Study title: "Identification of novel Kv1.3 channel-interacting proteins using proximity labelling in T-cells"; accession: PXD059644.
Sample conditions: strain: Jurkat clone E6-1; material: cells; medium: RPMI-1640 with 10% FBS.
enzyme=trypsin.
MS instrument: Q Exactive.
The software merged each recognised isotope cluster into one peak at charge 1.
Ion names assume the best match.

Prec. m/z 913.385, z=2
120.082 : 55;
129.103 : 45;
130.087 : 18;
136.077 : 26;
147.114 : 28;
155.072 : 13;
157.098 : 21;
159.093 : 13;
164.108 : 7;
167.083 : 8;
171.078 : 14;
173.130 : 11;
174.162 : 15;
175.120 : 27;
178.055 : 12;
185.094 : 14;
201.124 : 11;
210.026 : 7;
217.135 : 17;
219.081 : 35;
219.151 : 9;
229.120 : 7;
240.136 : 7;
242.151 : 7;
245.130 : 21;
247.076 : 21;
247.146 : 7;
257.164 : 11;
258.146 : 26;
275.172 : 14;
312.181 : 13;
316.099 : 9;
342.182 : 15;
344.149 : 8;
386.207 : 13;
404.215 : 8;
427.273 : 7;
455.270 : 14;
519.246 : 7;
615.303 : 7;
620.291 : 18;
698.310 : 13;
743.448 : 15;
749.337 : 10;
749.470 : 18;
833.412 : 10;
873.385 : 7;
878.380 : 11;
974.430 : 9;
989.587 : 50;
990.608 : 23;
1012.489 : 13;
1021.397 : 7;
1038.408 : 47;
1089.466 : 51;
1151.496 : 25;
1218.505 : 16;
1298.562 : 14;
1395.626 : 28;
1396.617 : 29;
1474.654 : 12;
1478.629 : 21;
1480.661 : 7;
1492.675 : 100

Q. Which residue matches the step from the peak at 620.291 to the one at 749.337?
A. The difference is 129.046, which corresponds to glutamate (E), residue mass 129.043.

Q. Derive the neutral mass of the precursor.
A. Applying (m/z − 1.00728) × 2 yields 1824.755 Da.

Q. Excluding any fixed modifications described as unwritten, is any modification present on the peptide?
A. Yes. What should be reported: carbamidomethylation on C8.

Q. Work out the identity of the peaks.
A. 147.114 y1 +K | 275.172 y2 +Q | 404.215 y3 +E | 519.246 y4 +D | 620.291 y5 +T | 749.337 y6 +E | 878.380 y7 +E | 1038.408 y8 +C[Carbamidomethyl] | 1151.496 y9 +I | 1298.562 y10 +F | 1395.626 y11 +P | 698.310 y11++ | 1492.675 y12 +P | 247.076 b2 +DM | 129.103 y1-H2O | 130.087 y1-NH3 | 257.164 y2-H2O | 258.146 y2-NH3 | 386.207 y3-H2O | 1474.654 y12-H2O | 316.099 b3-H2O | 219.081 a2 | 157.098 internal SP-CO | 167.083 internal SP-H2O | 185.094 internal SP | 217.135 internal PF-CO | 245.130 internal PF | 342.182 internal PPF | 455.270 internal PPFI | 615.303 internal PPFIC[Carbamidomethyl] | 120.082 imm. F

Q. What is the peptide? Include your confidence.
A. DMSPPFIC[Carbamidomethyl]EETDEQK [very high]